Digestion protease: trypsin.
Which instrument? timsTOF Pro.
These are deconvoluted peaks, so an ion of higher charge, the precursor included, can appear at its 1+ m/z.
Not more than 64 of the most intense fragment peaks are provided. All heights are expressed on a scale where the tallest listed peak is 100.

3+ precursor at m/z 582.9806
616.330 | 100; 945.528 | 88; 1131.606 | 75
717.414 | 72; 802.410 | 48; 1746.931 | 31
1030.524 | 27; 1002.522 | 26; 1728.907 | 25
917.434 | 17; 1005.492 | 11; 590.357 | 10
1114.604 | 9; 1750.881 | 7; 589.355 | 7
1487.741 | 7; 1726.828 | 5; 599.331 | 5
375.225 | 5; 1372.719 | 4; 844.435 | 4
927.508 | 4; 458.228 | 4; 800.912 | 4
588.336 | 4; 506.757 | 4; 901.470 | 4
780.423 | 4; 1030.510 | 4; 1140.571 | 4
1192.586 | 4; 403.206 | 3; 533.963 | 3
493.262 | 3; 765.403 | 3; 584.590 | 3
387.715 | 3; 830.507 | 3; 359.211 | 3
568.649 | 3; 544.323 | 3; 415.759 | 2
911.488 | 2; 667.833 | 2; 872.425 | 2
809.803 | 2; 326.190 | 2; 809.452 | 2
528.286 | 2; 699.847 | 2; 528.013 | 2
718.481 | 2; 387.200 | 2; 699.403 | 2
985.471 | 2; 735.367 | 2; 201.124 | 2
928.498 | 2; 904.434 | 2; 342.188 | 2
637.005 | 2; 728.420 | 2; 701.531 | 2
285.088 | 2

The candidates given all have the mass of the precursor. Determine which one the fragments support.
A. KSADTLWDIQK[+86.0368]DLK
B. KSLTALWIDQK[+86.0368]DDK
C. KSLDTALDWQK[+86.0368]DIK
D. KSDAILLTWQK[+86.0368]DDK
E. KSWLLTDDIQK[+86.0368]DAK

Answer: A
For the b and y ions, the match counts are 15 for A, 1 for B, 11 for C, 1 for D and 2 for E.

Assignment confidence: fairly confident, 90%
Assigned peaks:
- 616.330: b6
- 945.528: y7
- 1131.606: y8
- 717.414: y5
- 802.410: b7
- 1746.931: p
- 1030.524: b9
- 1002.522: a9
- 917.434: b8
- 589.355: y4
- 1487.741: b12
- 375.225: y3
- 1372.719: b11
- 927.508: y7-H2O
- 458.228: int(QK[+86.0368]D)
- 800.912: b13++
- 588.336: a6
- 506.757: b9-H2O++
- 1140.571: b10-H2O
- 830.507: y6
- 359.211: y5++
- 415.759: y6++
- 528.286: int(LWDI)
- 699.403: y5-H2O
- 735.367: b12-H2O++
- 928.498: y7-NH3